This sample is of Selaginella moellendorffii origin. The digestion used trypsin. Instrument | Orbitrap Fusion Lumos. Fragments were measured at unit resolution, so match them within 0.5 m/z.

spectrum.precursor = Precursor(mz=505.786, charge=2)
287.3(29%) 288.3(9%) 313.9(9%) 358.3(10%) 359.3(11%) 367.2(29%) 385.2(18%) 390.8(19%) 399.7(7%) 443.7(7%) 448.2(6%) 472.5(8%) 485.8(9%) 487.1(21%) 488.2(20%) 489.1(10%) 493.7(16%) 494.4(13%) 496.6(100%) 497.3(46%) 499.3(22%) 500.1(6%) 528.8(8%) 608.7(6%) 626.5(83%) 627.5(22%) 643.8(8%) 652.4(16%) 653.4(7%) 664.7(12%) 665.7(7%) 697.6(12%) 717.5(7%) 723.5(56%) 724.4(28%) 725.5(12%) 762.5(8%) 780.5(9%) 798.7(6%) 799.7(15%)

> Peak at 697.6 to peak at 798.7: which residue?
The peaks are 101.1 apart, matching threonine (T) with residue mass 101.0.

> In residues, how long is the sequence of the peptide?
10 amino acid residues.

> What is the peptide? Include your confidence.
DPTAPAGIIR
Conf.: 0.99

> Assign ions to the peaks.
y6++ or b3 at 313.9, b4-H2O at 367.2, b4 at 385.2, prec-H2O++ at 496.6, y6 at 626.5, y6 isotope at 627.5, y7 at 697.6, b8 at 723.5, b8 isotope at 724.4, y8-H2O at 780.5, y8 at 798.7